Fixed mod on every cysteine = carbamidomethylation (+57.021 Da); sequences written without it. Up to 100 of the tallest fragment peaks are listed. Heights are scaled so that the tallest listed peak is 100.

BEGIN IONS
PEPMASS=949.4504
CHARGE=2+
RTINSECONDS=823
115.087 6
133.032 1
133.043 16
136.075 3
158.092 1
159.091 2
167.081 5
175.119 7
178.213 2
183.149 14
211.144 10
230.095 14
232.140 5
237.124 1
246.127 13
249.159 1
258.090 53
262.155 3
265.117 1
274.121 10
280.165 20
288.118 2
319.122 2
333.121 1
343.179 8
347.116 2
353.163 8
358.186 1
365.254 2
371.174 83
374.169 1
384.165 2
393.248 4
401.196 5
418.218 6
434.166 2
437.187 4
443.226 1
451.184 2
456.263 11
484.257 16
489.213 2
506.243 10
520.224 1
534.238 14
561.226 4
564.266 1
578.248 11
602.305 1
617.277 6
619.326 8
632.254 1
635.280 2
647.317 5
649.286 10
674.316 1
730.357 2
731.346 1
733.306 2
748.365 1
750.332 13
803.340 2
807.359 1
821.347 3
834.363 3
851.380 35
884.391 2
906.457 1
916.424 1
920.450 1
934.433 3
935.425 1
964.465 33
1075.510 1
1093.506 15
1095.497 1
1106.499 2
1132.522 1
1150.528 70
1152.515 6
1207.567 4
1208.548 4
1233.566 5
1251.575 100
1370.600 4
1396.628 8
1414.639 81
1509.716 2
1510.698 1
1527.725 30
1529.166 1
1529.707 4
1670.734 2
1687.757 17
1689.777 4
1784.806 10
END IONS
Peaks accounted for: y11 at 1251.575, b3 at 371.174, y12 at 1414.639, y10 at 1150.528, internal PC at 258.090, y7 at 851.380, y8 at 964.465, y13 at 1527.725, y14 at 1687.757, immonium C(cam) at 133.043, b4 at 484.257, y9 at 1093.506, internal PC-CO at 230.095, a2 at 183.149, internal PCLY at 534.238, y6 at 750.332, internal CL-CO at 246.127, y4 at 578.248, a4 at 456.263, b2 at 211.144, internal CL at 274.121, y5 at 649.286, y15 at 1784.806, b3-H2O at 353.163, a5 at 619.326, y12-H2O at 1396.628, a3 at 343.179, y1 at 175.119, y3 at 418.218, b5 at 647.317, y2 at 232.140, y11-H2O at 1233.566, y3-NH3 at 401.196, internal CLY at 437.187, y4-NH3 at 561.226, immonium Y at 136.075, b8 at 934.433, internal TGE at 288.118, internal CW-CO at 319.122, y14-NH3 at 1670.734, b6-H2O at 730.357, y15-NH3^2+ at 884.391, immonium W at 159.091, internal PCLYT at 635.280, internal YTGE at 451.184, y13-H2O at 1509.716, y6-NH3 at 733.306, internal CW at 347.116, b6 at 748.365, y10-H2O at 1132.522, y1-NH3 at 158.092, y13-NH3 at 1510.698, y5-NH3 at 632.254, internal YT at 265.117, internal YT-CO at 237.124, b8-H2O at 916.424, internal TAC at 333.121
Peptide candidates:
1. LPCLYTGEITTACWGR, 99%
Modifications: only the fixed ones
Formula: C83H128N22O25S2
Monoisotopic mass: 1896.8862 Da
Precursor mass error: +0.0 ppm
Bonds covered: 15 of 15
Observed mass: 1896.886 Da

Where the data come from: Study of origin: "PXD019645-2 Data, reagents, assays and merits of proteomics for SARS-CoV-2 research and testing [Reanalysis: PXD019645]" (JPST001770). Proteins were subjected to digestion with trypsin. Run on Orbitrap Fusion Lumos.